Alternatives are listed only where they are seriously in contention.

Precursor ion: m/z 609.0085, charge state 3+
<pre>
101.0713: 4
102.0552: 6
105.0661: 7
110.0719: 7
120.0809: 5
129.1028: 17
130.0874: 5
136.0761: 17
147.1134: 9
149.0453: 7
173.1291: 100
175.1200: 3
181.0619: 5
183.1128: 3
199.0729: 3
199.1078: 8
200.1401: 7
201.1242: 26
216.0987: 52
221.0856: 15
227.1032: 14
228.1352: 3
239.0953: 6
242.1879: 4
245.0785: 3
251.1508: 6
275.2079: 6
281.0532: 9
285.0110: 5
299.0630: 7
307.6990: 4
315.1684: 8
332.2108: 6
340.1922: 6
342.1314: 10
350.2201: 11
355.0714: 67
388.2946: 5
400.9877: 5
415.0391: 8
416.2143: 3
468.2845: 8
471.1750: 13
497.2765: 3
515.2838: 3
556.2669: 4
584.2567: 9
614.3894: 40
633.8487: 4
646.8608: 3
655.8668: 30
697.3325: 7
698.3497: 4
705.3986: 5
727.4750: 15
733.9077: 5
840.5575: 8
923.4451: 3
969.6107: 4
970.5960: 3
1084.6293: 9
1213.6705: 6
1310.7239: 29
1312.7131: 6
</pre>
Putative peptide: SLSQVPEDEILPELKK
Probability correct: 0.99
Chemical formula: C81H137N19O28; Theoretical neutral mass: 1823.9880 Da; Matched intensity: 67%; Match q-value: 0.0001; Organism: Saccharomyces cerevisiae
Identified fragments:
<pre>
101.0713: 4 Imm-Q
102.0552: 6 Imm-E
105.0661: 7 n/a
110.0719: 7 n/a
120.0809: 5 n/a
129.1028: 17 y(1)-H2O+
130.0874: 5 y(1)-NH3+
136.0761: 17 n/a
147.1134: 9 y(1)+
149.0453: 7 n/a
173.1291: 100 a(2)+
175.1200: 3 n/a
181.0619: 5 n/a
183.1128: 3 b(2)-H2O+
199.0729: 3 n/a
199.1078: 8 int PE-CO
200.1401: 7 int QV-CO
201.1242: 26 b(2)+
216.0987: 52 int SQ
221.0856: 15 n/a
227.1032: 14 int PE
228.1352: 3 int QV
239.0953: 6 n/a
242.1879: 4 int LK
245.0785: 3 int ED
251.1508: 6 n/a
275.2079: 6 y(2)+
281.0532: 9 n/a
285.0110: 5 n/a
299.0630: 7 n/a
307.6990: 4 y(5)++
315.1684: 8 int SQV
332.2108: 6 n/a
340.1922: 6 n/a
342.1314: 10 int PED
350.2201: 11 n/a
355.0714: 67 n/a
388.2946: 5 y(3)+
400.9877: 5 n/a
415.0391: 8 n/a
416.2143: 3 b(4)+
468.2845: 8 int PELK
471.1750: 13 int PEDE
497.2765: 3 b(5)-H2O+
515.2838: 3 b(5)+
556.2669: 4 n/a
584.2567: 9 int PEDEI
614.3894: 40 y(5)+
633.8487: 4 n/a
646.8608: 3 y(11)-H2O++
655.8668: 30 y(11)++
697.3325: 7 n/a
698.3497: 4 n/a
705.3986: 5 y(12)++
727.4750: 15 y(6)+
733.9077: 5 n/a
840.5575: 8 y(7)+
923.4451: 3 n/a
969.6107: 4 y(8)+
970.5960: 3 n/a
1084.6293: 9 y(9)+
1213.6705: 6 y(10)+
1310.7239: 29 y(11)+
1312.7131: 6 n/a
</pre>

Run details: The sample was obtained from Saccharomyces cerevisiae. Conditions of this sample: material: mitochondria; genotype: wild type; method: Orbitrap Exploris 480, DDA positive mode. Proteins were digested with trypsin. Ions fragmented via HCD.